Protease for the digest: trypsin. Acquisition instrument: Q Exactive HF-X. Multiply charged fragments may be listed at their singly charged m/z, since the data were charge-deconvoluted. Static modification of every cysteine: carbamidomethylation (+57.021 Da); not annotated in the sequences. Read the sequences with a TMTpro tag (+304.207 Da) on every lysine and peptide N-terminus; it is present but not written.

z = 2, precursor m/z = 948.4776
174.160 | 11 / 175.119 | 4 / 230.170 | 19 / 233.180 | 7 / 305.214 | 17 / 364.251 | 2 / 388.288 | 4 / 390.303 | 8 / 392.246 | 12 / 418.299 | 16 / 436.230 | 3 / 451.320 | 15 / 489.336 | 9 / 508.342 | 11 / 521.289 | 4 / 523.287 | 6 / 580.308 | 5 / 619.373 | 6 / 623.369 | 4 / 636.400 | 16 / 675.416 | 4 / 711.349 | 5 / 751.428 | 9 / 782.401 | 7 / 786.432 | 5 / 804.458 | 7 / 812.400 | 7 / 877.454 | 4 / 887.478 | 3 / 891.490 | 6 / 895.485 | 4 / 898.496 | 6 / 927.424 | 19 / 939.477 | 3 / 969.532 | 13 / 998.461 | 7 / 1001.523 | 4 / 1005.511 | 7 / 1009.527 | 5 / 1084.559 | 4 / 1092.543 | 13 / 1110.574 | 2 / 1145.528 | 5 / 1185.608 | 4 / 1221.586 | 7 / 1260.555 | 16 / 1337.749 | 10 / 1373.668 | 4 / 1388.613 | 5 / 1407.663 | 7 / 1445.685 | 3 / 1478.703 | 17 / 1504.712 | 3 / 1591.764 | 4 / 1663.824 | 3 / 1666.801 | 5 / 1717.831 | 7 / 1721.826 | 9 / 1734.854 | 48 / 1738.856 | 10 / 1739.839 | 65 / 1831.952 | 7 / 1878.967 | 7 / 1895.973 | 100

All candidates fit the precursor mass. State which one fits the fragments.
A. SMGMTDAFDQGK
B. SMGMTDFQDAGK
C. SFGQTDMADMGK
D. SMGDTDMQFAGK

Option A.

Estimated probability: 0.99
Fragment matches: 305.21 [whole tag], 364.25 [a1], 392.25 [b1], 451.32 [y1], 508.34 [y2], 523.29 [b2], 580.31 [b3], 619.37 [y3-NH3], 636.40 [y3], 711.35 [b4], 751.43 [y4], 812.40 [b5], 898.50 [y5], 927.42 [b6], 939.48 [precursor-H2O++], 969.53 [y6], 998.46 [b7], 1084.56 [y7], 1145.53 [b8], 1185.61 [y8], 1260.56 [b9], 1373.67 [y10], 1388.61 [b10], 1504.71 [y11]